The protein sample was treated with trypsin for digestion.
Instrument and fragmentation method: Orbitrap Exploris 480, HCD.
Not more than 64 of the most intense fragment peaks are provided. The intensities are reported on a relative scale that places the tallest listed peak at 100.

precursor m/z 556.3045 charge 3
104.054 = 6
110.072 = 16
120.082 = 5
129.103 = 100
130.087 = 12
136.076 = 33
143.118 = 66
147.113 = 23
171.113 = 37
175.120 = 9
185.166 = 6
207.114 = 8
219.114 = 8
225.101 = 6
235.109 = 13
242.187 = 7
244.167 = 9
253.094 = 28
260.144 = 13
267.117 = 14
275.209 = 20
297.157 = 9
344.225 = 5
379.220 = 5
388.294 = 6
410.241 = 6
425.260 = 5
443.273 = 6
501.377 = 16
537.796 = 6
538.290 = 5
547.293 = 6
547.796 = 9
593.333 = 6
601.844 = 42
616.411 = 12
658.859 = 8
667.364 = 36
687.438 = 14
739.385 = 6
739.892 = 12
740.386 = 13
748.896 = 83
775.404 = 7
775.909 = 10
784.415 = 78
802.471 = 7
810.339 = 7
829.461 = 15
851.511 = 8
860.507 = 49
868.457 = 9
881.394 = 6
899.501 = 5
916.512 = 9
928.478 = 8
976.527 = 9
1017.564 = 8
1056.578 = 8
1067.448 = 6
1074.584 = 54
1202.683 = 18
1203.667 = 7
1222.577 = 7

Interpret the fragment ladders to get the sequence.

The precursor ion (m/z 556.3045, charge 3+) has a neutral mass of 1665.892 Da.

y series, read from the C-terminus, beginning at water plus a proton (19.018):
y1 147.113: +128.095 = K
y2 275.209: +128.096 = K
y3 388.294: +113.085 = L/I
y4 501.377: +113.083 = L/I
y5 616.411: +115.034 = D
y6 687.438: +71.027 = A
y7 802.471: +115.033 = D
y8 916.512: +114.041 = N
y9 1017.564: +101.052 = T
y10 1074.584: +57.020 = G
y11 1202.683: +128.099 = K
Difference between MH+ and the last y ion: 464.22 = residues left unassigned

Reading, N- to C-terminus: [464.22]KGTNDADLLKK (unresolved stretches are given as masses). Read L as L or I.

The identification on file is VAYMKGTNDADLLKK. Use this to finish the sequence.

Gap 464.22 -> VAYM (464.209)
Peptide mass: 1665.876 Da (calculated).

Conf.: confident, 99%
Ions assigned: 104.054: imm M, 129.103: y1-H2O+, 130.087: y1-NH3+, 136.076: imm Y, 143.118: a2+, 147.113: y1+, 171.113: b2+, 207.114: int(AY-CO), 235.109: int(AY), 242.187: int(LK), 260.144: int(MK), 275.209: y2+, 297.157: b5++, 344.225: y6++, 388.294: y3+, 501.377: y4+, 537.796: y10++, 593.333: y11-NH3++, 601.844: y11++, 616.411: y5+, 667.364: y12++, 687.438: y6+, 739.892: y13-H2O++, 740.386: y13-NH3++, 748.896: y13++, 775.404: y14-H2O++, 775.909: y14-NH3++, 784.415: y14++, 802.471: y7+, 916.512: y8+, 1017.564: y9+, 1056.578: y10-H2O+, 1074.584: y10+, 1202.683: y11+